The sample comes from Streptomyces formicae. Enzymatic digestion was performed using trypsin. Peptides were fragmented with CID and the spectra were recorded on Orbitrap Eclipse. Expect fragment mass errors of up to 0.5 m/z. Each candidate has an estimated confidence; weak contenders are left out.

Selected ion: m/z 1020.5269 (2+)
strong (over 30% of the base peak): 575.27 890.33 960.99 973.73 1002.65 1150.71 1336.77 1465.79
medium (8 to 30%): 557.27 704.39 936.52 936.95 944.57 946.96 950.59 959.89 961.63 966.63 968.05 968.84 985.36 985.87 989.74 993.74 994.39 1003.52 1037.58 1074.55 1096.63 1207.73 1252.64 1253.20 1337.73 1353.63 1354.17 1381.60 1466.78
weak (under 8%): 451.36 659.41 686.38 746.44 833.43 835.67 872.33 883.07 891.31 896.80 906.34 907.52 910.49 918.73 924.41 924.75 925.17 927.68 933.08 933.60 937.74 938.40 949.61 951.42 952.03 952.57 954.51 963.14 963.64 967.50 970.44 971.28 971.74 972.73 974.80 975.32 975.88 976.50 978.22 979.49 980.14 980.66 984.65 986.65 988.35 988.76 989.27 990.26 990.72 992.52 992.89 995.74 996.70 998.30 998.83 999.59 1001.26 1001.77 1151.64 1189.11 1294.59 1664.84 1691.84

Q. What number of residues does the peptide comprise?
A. The peptide is 17 residues long.

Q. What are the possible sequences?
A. (tmtpro)-AGLLSGYALGEEPEQTT
Confidence in the match: secure, 99%

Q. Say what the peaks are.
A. {"y5-H2O": 557.27, "y5": 575.27, "b4": 659.41, "y6-H2O": 686.38, "y6": 704.39, "b5": 746.44, "y7": 833.43, "y8-H2O": 872.33, "y8": 890.33, "y8 13C": 891.31, "b7": 966.63, "b7 13C": 967.50, "y9": 1003.52, "b8": 1037.58, "y10": 1074.55, "b9": 1150.71, "b9 13C": 1151.64, "b10": 1207.73, "y12": 1294.59, "b11": 1336.77, "b11 13C": 1337.73, "y13": 1381.60, "b12": 1465.79, "b12 13C": 1466.78, "y16": 1664.84, "b14": 1691.84}

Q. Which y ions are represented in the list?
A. y5, y6, y7, y8, y9, y10, y12, y13 and y16.

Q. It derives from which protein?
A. TraB protein (KY5_2571, A0A291Q7A6), residues 643 to 659.